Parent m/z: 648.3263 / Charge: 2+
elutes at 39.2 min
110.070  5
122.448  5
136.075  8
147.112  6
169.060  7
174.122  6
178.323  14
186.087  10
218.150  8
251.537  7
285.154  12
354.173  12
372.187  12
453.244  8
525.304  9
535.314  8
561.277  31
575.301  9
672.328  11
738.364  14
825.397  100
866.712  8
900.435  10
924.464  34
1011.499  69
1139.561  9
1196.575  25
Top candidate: VGQSVSYDEIAK (almost certain, 99%)
Modifications: none | Elemental formula: C56H90N14O21 | Monoisotopic mass: 1294.6405 Da | Share of listed intensity explained: 81% | Cleavages seen: 9 of 11 | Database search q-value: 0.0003 | Residues whose order the peaks leave open: D8-I10
Matched peaks:
110.070  5 n/a
122.448  5 n/a
136.075  8 immonium Y
147.112  6 y1
169.060  7 n/a
174.122  6 n/a
178.323  14 n/a
186.087  10 internal-GQ
218.150  8 y2
251.537  7 n/a
285.154  12 b3
354.173  12 b4-H2O
372.187  12 b4
453.244  8 b5-H2O
525.304  9 n/a
535.314  8 n/a
561.277  31 y10-H2O++
575.301  9 y5
672.328  11 n/a
738.364  14 y6
825.397  100 y7
866.712  8 n/a
900.435  10 n/a
924.464  34 y8
1011.499  69 y9
1139.561  9 y10
1196.575  25 y11

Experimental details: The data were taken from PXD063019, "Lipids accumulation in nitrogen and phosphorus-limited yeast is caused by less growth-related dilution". Organisms in this study: Yarrowia lipolytica and Rhodotorula toruloides. Cryomilled cells lysed in SDS, reduced, NEM-alkylated, methanol-chloroform precipitated, UPS2 spiked, LysC/trypsin digested, medium-pH reverse-phase fractionated into 24 fractions; label-free DDA on nLC-1200 with Orbitrap Fusion Lumos, 90-min gradient. Conditions of this sample: strain: IFO0880; material: cells; method: label-free data-dependent acquisition, Orbitrap Fusion Lumos. Proteins were digested with trypsin. Fragmentation by HCD.